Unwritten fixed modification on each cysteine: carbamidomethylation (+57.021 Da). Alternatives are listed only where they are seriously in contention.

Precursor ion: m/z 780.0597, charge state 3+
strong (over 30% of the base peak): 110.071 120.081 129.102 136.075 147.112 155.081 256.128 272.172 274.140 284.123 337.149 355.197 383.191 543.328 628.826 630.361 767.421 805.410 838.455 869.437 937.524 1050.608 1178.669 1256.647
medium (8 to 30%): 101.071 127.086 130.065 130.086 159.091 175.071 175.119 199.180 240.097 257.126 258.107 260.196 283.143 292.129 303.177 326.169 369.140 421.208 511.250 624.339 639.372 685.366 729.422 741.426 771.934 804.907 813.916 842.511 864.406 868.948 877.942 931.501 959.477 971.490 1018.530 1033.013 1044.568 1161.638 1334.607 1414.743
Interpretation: SSVFYQQELPDSDLPRESLK, probability 0.99
Mods: none
Error: +3.6 ppm
Matched intensity: 51%
Bond coverage: 12 of 19
From protein: Centrosome-associated protein ALMS1 (ALMS1, Q8TCU4)
Protein positions: 961-980
Protein's organism: Homo sapiens
Annotated peaks:
1256.647	y(11)
256.128	b(3)-H2O
628.826	y(11)^2
129.102	y(1)-H2O
147.112	y(1)
136.075	imm. Y
120.081	imm. F
869.437	y(15)-NH3^2
274.140	b(3)
805.410	y(14)-NH3^2
101.071	imm. Q
685.366	y(12)^2
130.086	y(1)-NH3
959.477	y(16)^2
260.196	y(2)
842.511	y(7)
813.916	y(14)^2
729.422	y(6)
1033.013	y(17)^2
421.208	b(4)
1044.568	y(9)
175.071	b(2)
292.129	internal YQ
240.097	internal QE-H2O
804.907	y(14)-H2O^2
258.107	internal QE
877.942	y(15)^2
868.948	y(15)-H2O^2
257.126	internal QQ
326.169	internal LPD
Likely co-fragmented peptide: GPEVQLVAHSPWLK/2 at m/z 780.93, with b(2) 155.081, b(3) 284.123, b(4) 383.191, b(5) 511.250, y(4) 543.328, y(5) 630.361, y(6) 767.421, y(7) 838.455, b(9) 931.501, y(8) 937.524, b(10) 1018.530, y(9) 1050.608, y(10) 1178.669, b(13) 1414.743

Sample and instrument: Origin (species): Homo sapiens. Conditions of this sample: material: ejaculated spermatozoa. Digestion protease: trypsin. Fragmentation was carried out by HCD.